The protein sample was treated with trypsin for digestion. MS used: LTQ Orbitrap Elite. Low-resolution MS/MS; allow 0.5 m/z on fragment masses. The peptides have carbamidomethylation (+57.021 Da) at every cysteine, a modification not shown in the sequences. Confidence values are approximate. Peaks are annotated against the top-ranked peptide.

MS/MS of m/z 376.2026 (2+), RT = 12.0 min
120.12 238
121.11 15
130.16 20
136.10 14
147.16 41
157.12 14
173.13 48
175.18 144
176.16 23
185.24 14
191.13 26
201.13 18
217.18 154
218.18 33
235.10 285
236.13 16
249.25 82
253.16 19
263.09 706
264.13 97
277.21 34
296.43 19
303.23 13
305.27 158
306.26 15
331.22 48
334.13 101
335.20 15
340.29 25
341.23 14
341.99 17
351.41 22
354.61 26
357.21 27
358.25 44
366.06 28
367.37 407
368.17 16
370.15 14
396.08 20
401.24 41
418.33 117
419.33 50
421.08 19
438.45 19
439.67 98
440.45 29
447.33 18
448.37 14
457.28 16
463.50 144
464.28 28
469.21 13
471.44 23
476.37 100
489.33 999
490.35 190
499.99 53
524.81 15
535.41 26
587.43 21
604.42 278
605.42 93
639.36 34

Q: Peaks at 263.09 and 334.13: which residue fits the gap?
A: The distance between the peaks is 71.04, which fits the residue mass of alanine (A), 71.04.

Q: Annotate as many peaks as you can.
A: y1 at 147.16, y2 at 218.18, a2 at 235.10, b2 at 263.09, y3 at 305.27, b3 at 334.13, parent-H2O++ at 367.37, y4-NH3 at 401.24, y4 at 418.33, y5-H2O at 471.44, y5 at 489.33, y5 M+1 at 490.35, y6 at 604.42

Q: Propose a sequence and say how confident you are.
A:
1. FDALSAK, 99%